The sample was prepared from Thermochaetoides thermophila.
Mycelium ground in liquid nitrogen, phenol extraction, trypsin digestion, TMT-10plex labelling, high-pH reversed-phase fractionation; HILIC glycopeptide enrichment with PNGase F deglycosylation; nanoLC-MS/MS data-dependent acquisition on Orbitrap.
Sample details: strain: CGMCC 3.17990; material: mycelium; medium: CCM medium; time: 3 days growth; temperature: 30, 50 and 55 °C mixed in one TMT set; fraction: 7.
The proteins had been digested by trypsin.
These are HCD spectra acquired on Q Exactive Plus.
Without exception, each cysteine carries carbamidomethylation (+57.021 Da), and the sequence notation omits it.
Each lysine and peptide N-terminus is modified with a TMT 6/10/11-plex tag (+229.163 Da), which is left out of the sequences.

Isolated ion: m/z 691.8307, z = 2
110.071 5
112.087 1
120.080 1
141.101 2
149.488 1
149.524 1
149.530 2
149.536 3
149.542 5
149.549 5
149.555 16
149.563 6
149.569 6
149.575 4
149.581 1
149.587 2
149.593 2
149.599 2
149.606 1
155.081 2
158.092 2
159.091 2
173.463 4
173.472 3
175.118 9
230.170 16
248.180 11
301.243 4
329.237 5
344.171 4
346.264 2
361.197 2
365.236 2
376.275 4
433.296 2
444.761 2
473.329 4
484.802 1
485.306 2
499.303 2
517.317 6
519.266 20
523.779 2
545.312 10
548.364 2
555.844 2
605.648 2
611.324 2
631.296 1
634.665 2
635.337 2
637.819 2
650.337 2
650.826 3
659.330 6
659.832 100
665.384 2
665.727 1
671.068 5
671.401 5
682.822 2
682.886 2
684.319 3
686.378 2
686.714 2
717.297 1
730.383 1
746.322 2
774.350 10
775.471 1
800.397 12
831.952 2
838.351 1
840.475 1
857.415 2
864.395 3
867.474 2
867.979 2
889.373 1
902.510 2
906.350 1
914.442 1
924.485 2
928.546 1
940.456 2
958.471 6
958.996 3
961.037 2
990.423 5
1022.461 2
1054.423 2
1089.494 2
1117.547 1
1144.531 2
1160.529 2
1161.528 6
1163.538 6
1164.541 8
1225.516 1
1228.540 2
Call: VTDM(+15.99)GDGTWR (confident)
Modified residues: oxidation on M4 | Chemical formula: C55[13C]4H92N15[15N]O20S | Calculated monoisotopic mass: 1381.6499 Da | Error: -2.2 ppm | Explained intensity: 51% | Source protein: Replication protein A subunit (CTHT_0051760, G0SDH1) | Organism: Chaetomium thermophilum | Neutral mass: 1381.647 Da | Residues whose order the peaks leave open: T2-D3, M4-D6, G7-T8
Assignments: 659.832 [prec-CH4SO^2]; 519.266 [y4]; 230.170 [whole tag]; 800.397 [b6-CH4SO]; 774.350 [y7-CH4SO]; 545.312 [b3]; 175.118 [y1]; 958.471 [b8-CH4SO]; 517.317 [a3]; 329.237 [b1]; 990.423 [y9-CH4SO]; 301.243 [a1]; 344.171 [y2-NH3]; 864.395 [b6]; 159.091 [imm. W]; 158.092 [y1-NH3]; 1022.461 [b8]; 1054.423 [y9]; 857.415 [b7-CH4SO]; 361.197 [y2]; 682.822 [prec-H2O^2]; 838.351 [y7]; 889.373 [y8-CH4SO]; 112.087 [imm. R-NH3]